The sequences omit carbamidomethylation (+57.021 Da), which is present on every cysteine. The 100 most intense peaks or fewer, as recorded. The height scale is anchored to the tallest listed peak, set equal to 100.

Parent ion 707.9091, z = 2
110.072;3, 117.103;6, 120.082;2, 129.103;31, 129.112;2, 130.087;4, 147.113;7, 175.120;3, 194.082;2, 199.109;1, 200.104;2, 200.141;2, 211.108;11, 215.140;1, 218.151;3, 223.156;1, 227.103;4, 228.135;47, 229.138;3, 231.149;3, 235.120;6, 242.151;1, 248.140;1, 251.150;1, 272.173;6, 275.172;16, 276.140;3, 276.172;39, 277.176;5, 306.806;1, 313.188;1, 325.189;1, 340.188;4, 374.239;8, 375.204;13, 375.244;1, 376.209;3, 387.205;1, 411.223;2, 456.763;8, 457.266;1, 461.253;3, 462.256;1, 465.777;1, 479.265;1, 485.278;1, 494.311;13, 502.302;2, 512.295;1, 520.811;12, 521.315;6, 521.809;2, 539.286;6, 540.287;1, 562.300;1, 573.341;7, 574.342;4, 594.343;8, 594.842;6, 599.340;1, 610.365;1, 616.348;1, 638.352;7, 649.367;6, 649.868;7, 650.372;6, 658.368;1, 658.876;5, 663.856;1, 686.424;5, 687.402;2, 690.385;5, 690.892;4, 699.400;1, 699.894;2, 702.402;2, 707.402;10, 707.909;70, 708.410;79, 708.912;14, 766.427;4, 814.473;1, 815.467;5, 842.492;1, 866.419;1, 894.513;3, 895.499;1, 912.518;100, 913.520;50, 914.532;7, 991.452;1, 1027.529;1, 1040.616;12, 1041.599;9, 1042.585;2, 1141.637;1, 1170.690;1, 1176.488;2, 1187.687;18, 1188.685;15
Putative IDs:
1. VQFKPEIAQVGAK (prob. 99%)
PTMs: none
Calculated monoisotopic mass: 1413.7980 Da
Precursor mass error: +4.0 ppm
Intensity explained: 84%
Cleavages seen: 12 of 12
Observed mass: 1413.804 Da
Assigned peaks:
120.082 F immonium
129.103 y1-H2O
130.087 y1-NH3
147.113 y1
199.109 int(PE-CO)
200.104 int(AQ)
200.141 a2
211.108 b2-NH3
218.151 y2
227.103 int(PE)
228.135 b2
229.138 b2 isotope
275.172 y3
276.172 int(FK)
277.176 int(FK) isotope
313.188 int(IAQ)
340.188 int(PEI)
374.239 y4
375.204 b3
375.244 y4 isotope
376.209 b3 isotope
411.223 int(PEIA)
456.763 y9 2+
457.266 y9 2+ isotope
485.278 y5-NH3
502.302 y5
520.811 y10 2+
521.315 y10 2+ isotope
539.286 int(PEIAQ)
540.287 int(PEIAQ) isotope
573.341 y6
574.342 y6 isotope
594.343 y11 2+
594.842 y11 2+ isotope
599.340 b11 2+
638.352 int(PEIAQV)
649.367 y12-H2O 2+
649.868 y12-NH3 2+
650.372 y12-NH3 2+ isotope
658.368 y12 2+
686.424 y7
699.400 prec-NH3 2+
707.909 prec 2+
708.410 prec 2+ isotope
708.912 prec 2+ 2nd isotope
815.467 y8
842.492 b7
894.513 y9-H2O
895.499 b8-H2O
912.518 y9
913.520 y9 isotope
1040.616 y10
1187.687 y11
1188.685 y11 isotope

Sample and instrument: The sample was prepared from Homo sapiens. Dissociation method: HCD.